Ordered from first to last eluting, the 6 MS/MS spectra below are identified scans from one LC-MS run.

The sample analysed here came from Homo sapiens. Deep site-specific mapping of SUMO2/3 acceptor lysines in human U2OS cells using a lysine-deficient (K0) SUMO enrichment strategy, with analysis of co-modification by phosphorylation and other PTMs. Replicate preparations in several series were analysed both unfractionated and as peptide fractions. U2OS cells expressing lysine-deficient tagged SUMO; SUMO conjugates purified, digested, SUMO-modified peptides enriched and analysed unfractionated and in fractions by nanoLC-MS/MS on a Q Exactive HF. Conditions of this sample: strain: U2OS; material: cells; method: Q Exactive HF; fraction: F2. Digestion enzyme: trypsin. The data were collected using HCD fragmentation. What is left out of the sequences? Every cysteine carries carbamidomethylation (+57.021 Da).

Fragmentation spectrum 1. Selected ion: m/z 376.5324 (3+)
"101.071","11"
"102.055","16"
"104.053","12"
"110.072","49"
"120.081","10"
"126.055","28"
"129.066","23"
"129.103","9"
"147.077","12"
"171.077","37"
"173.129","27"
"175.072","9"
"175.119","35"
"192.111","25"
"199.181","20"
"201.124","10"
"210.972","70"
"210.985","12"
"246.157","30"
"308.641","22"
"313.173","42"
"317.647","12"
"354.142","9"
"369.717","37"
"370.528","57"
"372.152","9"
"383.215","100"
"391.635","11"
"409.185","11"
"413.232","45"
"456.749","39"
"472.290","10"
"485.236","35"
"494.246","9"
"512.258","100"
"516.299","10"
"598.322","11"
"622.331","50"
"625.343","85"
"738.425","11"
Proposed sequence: QSSSLLEHAR
Assignment confidence: very strong, 99%
Not ruled out: none close
Elemental formula: C46H78N16O17; Calculated mass: 1126.5731 Da; Precursor error: +2.0 ppm; Organism: Homo sapiens
Peak assignments: {"a1": 101.071, "Imm-E": 102.055, "Imm-H": 110.072, "internal SS-CO": 147.077, "internal SL-CO": 173.129, "internal SS": 175.072, "y1": 175.119, "y3^2": 192.111, "internal SL": 201.124, "y2": 246.157, "y5^2": 313.173, "y6^2": 369.717, "precursor-H2O^3": 370.528, "b4-H2O": 372.152, "y3": 383.215, "y7^2": 413.232, "y8^2": 456.749, "b5-H2O": 485.236, "y4-H2O": 494.246, "y4": 512.258, "b6-H2O": 598.322, "y5": 625.343, "y6": 738.425}

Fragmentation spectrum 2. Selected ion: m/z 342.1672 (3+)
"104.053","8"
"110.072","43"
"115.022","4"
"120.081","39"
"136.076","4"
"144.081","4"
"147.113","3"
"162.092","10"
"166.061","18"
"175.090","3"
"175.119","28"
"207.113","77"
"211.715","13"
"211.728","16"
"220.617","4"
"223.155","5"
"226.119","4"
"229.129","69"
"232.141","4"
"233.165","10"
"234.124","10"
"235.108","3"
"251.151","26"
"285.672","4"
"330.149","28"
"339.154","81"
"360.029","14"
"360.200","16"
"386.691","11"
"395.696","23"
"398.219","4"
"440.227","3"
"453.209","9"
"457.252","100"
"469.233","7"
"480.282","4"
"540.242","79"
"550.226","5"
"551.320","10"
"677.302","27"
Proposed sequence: SFIHSYDR
Assignment confidence: very strong, 99%
Not ruled out: none close
Elemental formula: C46H65N13O14; Calculated mass: 1023.4774 Da; Precursor error: +2.3 ppm; Organism: Homo sapiens
Peak assignments: {"Imm-H": 110.072, "Imm-F": 120.081, "Imm-Y": 136.076, "y1": 175.119, "a2": 207.113, "internal IH-CO": 223.155, "b4-H2O^2": 234.124, "b2": 235.108, "internal IH": 251.151, "y5-H2O^2": 330.149, "y5^2": 339.154, "y6-H2O^2": 386.691, "y6^2": 395.696, "internal FIH": 398.219, "y3": 453.209, "y7^2": 469.233, "y4": 540.242, "y5": 677.302}

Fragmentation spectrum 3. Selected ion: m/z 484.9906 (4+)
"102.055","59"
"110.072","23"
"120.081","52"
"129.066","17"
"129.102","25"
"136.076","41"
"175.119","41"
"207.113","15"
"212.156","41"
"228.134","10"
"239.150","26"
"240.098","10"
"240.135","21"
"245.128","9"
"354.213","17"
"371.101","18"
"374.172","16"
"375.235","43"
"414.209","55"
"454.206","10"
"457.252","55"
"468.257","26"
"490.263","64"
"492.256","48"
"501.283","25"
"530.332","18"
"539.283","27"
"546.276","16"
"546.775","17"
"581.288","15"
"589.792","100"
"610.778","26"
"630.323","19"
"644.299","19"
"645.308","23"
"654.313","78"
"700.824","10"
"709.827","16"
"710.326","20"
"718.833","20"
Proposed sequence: KQPFEESTRNTEDSLR
Assignment confidence: very strong, 99%
Not ruled out: none close
Elemental formula: C80H129N25O31; Calculated mass: 1935.9286 Da; Precursor error: +2.4 ppm; Organism: Homo sapiens
Peak assignments: {"Imm-E": 102.055, "b2-H2O^2": 120.081, "y1": 175.119, "b2-H2O": 239.150, "b2-NH3": 240.135, "internal PF": 245.128, "b3": 354.213, "internal PFE": 374.172, "y3": 375.235, "y4": 490.263, "b4": 501.283, "y9^2": 546.276, "y9^2 M+1": 546.775, "y10^2": 589.792, "b5": 630.323, "y11-H2O^2": 645.308, "y11^2": 654.313, "y12-H2O^2": 709.827, "y12-NH3^2": 710.326, "y12^2": 718.833}

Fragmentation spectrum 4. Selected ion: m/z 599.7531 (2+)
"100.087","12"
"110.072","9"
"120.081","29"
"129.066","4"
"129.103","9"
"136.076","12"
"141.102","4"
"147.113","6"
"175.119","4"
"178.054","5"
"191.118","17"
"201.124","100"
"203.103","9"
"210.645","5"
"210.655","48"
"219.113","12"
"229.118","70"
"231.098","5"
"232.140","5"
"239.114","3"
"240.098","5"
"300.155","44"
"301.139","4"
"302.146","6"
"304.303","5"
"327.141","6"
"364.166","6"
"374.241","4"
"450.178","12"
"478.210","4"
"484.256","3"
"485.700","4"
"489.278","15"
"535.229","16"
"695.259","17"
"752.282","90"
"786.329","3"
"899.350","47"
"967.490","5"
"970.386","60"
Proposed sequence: DIAFGCGNCGK
Assignment confidence: very strong, 99%
Not ruled out: none close
Elemental formula: C48H75N15O17S2; Calculated mass: 1197.4907 Da; Precursor error: +0.8 ppm; Organism: Homo sapiens
Peak assignments: {"Imm-F": 120.081, "y1-H2O": 129.103, "y1": 147.113, "internal AF-CO": 191.118, "a2": 201.124, "internal AF": 219.113, "b2": 229.118, "b3": 300.155, "y3": 364.166, "y8^2": 450.178, "y4": 478.210, "y9^2": 485.700, "y5": 535.229, "y6": 695.259, "y7": 752.282, "y8": 899.350, "y9": 970.386}

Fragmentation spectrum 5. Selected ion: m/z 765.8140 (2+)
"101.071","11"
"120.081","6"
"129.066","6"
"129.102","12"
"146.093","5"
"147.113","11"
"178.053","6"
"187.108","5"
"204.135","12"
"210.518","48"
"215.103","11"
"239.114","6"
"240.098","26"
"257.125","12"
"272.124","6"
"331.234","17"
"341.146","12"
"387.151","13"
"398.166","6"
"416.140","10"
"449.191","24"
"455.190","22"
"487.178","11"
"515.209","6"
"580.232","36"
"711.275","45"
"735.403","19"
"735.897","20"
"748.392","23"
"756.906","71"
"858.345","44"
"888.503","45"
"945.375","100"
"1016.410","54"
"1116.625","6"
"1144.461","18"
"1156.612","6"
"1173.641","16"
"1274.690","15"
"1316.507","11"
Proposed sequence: VDGDQASFMMNCR
Assignment confidence: very strong, 99%
Not ruled out: none close
Elemental formula: C60H95N19O22S3; Calculated mass: 1529.6061 Da; Precursor error: +4.8 ppm; Organism: Homo sapiens
Peak assignments: {"Imm-Q": 101.071, "Imm-F": 120.081, "a2": 187.108, "b2": 215.103, "b3": 272.124, "b4": 387.151, "internal DGDQ": 416.140, "y3": 449.191, "b5": 515.209, "y4": 580.232, "y5": 711.275, "y6": 858.345, "y7": 945.375, "y8": 1016.410, "y9": 1144.461, "y11": 1316.507}

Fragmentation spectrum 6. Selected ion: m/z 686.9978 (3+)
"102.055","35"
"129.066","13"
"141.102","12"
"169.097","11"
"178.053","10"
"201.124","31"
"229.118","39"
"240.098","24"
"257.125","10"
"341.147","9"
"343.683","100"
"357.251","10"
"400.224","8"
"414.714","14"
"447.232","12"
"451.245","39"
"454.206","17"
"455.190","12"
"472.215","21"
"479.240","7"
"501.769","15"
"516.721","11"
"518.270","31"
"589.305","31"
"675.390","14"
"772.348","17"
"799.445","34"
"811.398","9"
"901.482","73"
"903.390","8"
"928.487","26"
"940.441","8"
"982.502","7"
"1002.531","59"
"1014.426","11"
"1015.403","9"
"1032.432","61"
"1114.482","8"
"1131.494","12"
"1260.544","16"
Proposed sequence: ITAQENDMEVELPAAANSR
Assignment confidence: very strong, 99%
Not ruled out: none close
Elemental formula: C84H139N25O33S; Calculated mass: 2057.9688 Da; Precursor error: +1.4 ppm; Organism: Homo sapiens
Peak assignments: {"Imm-E": 102.055, "internal PA-CO": 141.102, "internal PA": 169.097, "internal EV-CO": 201.124, "internal EV": 229.118, "internal AAN": 257.125, "y7^2": 343.683, "y8^2": 400.224, "y4": 447.232, "y5": 518.270, "y6": 589.305, "b7": 772.348, "y8": 799.445, "b8": 903.390, "y9": 928.487, "b9-H2O": 1014.426, "b9-NH3": 1015.403, "b9": 1032.432, "b10-NH3": 1114.482, "b10": 1131.494, "b11": 1260.544}